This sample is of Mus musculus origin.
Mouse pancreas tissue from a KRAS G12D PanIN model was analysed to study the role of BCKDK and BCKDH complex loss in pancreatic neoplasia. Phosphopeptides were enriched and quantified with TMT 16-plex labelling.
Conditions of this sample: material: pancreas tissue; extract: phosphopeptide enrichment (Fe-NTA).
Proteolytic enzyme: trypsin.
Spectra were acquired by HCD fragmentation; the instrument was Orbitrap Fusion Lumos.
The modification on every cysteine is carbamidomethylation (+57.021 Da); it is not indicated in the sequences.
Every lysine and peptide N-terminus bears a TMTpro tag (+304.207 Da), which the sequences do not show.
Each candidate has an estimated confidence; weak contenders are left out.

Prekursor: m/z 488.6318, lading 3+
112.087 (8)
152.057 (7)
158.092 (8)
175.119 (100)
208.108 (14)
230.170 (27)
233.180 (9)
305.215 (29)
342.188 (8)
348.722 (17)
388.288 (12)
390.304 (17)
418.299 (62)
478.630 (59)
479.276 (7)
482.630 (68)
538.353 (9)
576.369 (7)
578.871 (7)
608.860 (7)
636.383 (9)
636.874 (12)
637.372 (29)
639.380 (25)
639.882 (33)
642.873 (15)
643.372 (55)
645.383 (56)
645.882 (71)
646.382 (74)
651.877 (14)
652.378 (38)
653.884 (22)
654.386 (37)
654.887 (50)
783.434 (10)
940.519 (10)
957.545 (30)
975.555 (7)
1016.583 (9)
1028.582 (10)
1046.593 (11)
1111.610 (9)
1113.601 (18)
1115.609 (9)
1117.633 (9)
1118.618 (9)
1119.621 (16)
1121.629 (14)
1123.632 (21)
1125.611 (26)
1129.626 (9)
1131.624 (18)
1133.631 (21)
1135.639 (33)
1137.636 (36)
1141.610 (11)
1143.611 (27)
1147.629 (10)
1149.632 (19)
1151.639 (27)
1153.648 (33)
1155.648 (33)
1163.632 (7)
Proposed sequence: LASS[-18.0106]PKDR
Assignment confidence: 80%
Peak annotations:
112.087 (8) imm(R-NH3)
152.057 (7) unassigned
158.092 (8) y_1-NH3
175.119 (100) y_1
208.108 (14) unassigned
230.170 (27) unassigned
233.180 (9) unassigned
305.215 (29) whole tag
342.188 (8) unassigned
348.722 (17) unassigned
388.288 (12) unassigned
390.304 (17) a_1
418.299 (62) b_1
478.630 (59) unassigned
479.276 (7) y_6-H2O++
482.630 (68) parent-H2O+++
538.353 (9) unassigned
576.369 (7) b_3
578.871 (7) b_6-H2O++
608.860 (7) unassigned
636.383 (9) b_7-H2O++
636.874 (12) b_7-NH3++
637.372 (29) unassigned
639.380 (25) unassigned
639.882 (33) unassigned
642.873 (15) unassigned
643.372 (55) unassigned
645.383 (56) unassigned
645.882 (71) unassigned
646.382 (74) unassigned
651.877 (14) unassigned
652.378 (38) unassigned
653.884 (22) unassigned
654.386 (37) unassigned
654.887 (50) unassigned
783.434 (10) unassigned
940.519 (10) unassigned
957.545 (30) y_6-H2O
975.555 (7) y_6
1016.583 (9) unassigned
1028.582 (10) y_7-H2O
1046.593 (11) y_7
1111.610 (9) unassigned
1113.601 (18) unassigned
1115.609 (9) unassigned
1117.633 (9) unassigned
1118.618 (9) unassigned
1119.621 (16) unassigned
1121.629 (14) unassigned
1123.632 (21) unassigned
1125.611 (26) unassigned
1129.626 (9) unassigned
1131.624 (18) unassigned
1133.631 (21) unassigned
1135.639 (33) unassigned
1137.636 (36) unassigned
1141.610 (11) unassigned
1143.611 (27) unassigned
1147.629 (10) unassigned
1149.632 (19) unassigned
1151.639 (27) unassigned
1153.648 (33) unassigned
1155.648 (33) unassigned
1163.632 (7) unassigned